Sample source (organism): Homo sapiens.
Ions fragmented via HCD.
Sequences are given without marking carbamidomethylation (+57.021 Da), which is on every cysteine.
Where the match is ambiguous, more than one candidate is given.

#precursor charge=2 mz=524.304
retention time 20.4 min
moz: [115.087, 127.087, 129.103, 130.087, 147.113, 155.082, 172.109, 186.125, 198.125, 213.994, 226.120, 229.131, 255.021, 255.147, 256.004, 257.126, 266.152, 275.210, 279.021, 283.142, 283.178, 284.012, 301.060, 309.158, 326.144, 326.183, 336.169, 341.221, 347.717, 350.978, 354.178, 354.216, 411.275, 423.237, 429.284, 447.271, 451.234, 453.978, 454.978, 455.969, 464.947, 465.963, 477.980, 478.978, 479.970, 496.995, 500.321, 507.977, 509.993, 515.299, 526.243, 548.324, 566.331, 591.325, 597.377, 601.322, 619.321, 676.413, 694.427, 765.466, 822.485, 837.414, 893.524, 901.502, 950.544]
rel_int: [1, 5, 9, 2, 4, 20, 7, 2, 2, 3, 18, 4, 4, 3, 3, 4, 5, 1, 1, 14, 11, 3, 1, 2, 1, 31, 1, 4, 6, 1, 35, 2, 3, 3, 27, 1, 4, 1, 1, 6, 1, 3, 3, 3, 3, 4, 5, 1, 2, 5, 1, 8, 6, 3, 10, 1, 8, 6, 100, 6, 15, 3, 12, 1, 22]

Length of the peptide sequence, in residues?
Peptide length = 12 residues.

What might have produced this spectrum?
PGAGAPPAPGKK
Match confidence: secure

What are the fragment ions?
127.087: a_2, 129.103: y_1-H2O, 130.087: y_1-NH3, 147.113: y_1, 155.082: b_2, 186.125: internal GK, 198.125: a_3, 226.120: b_3, 255.147: a_4, 257.126: internal GAGA, 266.152: internal APP, 275.210: y_2, 283.142: b_4, 283.178: internal PGK, 326.183: a_5, 336.169: b_5-H2O, 347.717: y_7++, 354.178: b_5, 354.216: internal APGK, 411.275: y_4-H2O, 423.237: a_6, 429.284: y_4, 447.271: y_10++, 451.234: b_6, 500.321: y_5, 515.299: prec-H2O++, 548.324: internal PPAPGK, 591.325: a_8, 597.377: y_6, 619.321: b_8, 694.427: y_7, 765.466: y_8, 822.485: y_9, 893.524: y_10, 901.502: b_11, 950.544: y_11

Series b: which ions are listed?
b2, b3, b4, b5, b6, b8 and b11.